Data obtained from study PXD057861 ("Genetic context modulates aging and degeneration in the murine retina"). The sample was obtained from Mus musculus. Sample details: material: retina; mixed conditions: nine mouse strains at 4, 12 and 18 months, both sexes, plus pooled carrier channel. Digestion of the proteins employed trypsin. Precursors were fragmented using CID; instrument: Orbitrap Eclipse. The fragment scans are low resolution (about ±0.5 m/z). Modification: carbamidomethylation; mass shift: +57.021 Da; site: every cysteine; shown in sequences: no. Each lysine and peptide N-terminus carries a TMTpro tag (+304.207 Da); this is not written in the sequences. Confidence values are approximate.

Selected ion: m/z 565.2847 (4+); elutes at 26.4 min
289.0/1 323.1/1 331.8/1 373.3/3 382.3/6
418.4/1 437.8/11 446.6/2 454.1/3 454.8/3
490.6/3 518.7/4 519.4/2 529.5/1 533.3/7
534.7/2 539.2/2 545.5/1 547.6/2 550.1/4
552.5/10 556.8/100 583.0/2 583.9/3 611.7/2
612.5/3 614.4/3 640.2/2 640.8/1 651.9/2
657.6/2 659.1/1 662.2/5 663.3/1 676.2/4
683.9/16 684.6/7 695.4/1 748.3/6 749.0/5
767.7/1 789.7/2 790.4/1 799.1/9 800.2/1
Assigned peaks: {"y8^2": 640.2, "y9^2 +S": 683.9, "y10^2 +E": 748.3, "y11^2 +T": 799.1, "b4": 662.2, "b4 M+1": 663.3}
Rank 1: DGGQTESNEEGKENR
Chance of being right: 99%
Modified residues: only the fixed ones; Formula: C78[13C]14H150N24[15N]4O37; Theoretical neutral mass: 2257.1068 Da; Share of listed intensity explained: 15%; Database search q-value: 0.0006; Observed mass: 2257.110 Da; Order not fixed by the main ion series: D1-Q4, N8-R15